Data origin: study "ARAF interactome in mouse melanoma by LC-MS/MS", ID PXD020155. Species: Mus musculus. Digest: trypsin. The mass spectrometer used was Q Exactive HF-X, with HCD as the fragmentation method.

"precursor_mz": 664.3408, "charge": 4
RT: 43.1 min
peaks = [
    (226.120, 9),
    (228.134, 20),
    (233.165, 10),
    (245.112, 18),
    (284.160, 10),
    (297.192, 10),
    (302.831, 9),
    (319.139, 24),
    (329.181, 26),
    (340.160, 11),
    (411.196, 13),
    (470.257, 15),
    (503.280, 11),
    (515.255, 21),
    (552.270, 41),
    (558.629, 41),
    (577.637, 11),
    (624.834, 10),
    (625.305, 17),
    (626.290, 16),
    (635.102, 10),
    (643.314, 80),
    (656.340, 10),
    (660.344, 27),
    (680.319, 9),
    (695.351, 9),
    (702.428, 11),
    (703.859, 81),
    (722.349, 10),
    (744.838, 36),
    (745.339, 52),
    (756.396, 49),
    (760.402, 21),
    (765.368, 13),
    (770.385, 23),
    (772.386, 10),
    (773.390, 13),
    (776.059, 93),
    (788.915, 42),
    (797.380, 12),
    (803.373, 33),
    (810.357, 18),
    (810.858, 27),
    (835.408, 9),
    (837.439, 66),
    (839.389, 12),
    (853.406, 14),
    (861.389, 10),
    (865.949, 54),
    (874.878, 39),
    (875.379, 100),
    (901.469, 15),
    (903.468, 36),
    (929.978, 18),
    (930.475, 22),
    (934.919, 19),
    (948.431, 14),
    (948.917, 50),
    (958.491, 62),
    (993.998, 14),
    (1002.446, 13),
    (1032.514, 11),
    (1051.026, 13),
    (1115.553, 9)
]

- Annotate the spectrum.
  PGA internal (226.120); b3 (228.134); b4 (329.181); PGAN internal (340.160); PGANA internal (411.196); y16(3+) (558.629); y17(3+) (577.637); y12(2+) (660.344); y13-NH3(2+) (695.351); y6 (702.428); y13(2+) (703.859); b9-NH3 (722.349); y14(2+) (760.402); y25(3+) (776.059); y15(2+) (788.915); b11-H2O (835.408); y16(2+) (837.439); b11 (853.406); y17(2+) (865.949); y18(2+) (901.469); y19(2+) (929.978); y19(2+)+i (930.475); y20(2+) (958.491); y21(2+) (993.998); y22(2+) (1051.026)

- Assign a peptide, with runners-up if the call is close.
  AVGTPGANAGGAGPGISAMSRGDLSQRAK
Est. probability: 0.99

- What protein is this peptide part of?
  Protein PRRC2A (Prrc2a, Q7TSC1), residues 1346 to 1374.